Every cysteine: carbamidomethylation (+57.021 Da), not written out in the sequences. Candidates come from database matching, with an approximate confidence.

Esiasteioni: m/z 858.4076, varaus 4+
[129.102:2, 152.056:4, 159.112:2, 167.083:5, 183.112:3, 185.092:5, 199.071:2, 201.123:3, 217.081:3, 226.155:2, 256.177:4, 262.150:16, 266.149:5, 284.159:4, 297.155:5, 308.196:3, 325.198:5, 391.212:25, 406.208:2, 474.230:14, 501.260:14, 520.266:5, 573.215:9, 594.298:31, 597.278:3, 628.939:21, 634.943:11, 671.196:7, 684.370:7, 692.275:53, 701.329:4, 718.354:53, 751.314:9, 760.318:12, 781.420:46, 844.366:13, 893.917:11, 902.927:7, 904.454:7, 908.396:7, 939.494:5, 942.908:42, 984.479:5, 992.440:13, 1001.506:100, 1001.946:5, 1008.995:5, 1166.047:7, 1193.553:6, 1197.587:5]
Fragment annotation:
m/z 406.208: y4
m/z 718.354: y7
m/z 904.454: y9
m/z 1001.506: y10
m/z 501.260: y10^2
m/z 984.479: y29^3
m/z 256.177: b2
m/z 692.275: b6
m/z 760.318: b14^2
m/z 844.366: b16^2
m/z 908.396: b17^2
m/z 634.943: b18^3
m/z 129.102: y1-H2O
m/z 201.123: y2-NH3
m/z 701.329: y7-NH3
m/z 325.198: b3-H3PO4
m/z 594.298: b6-H3PO4
m/z 751.314: b14-H2O^2
m/z 902.927: b18-H3PO4^2
m/z 942.908: b18-H2O^2
m/z 992.440: b19-H2O^2
m/z 1008.995: b20-H3PO4^2
m/z 167.083: internal SP-H2O
m/z 185.092: internal SP
m/z 199.071: internal SE-H2O
m/z 217.081: internal SE
m/z 226.155: internal PK
m/z 266.149: internal VPS-H2O
m/z 284.159: internal VPS
m/z 297.155: internal PAQ
Candidate: RVS(+79.97)GPDPKPGSNCSPAQSVLSEVPSVPTNGMAK (90%)
PTMs: phosphorylation on S3; Molecular formula: C140H233N42O52PS2; Intensity explained: 68%; Bond coverage: 11 of 32; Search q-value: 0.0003; From protein: Ubiquitin-like modifier-activating enzyme 1 (UBA1, P22314); Protein positions: 11-43; Precursor neutral mass: 3429.601 Da

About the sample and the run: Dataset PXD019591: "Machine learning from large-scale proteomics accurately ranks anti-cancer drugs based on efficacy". Derived from Homo sapiens. Conditions of this sample: material: cancer cell line. Proteolysis was carried out with trypsin. For these measurements the instrument was Q Exactive Plus.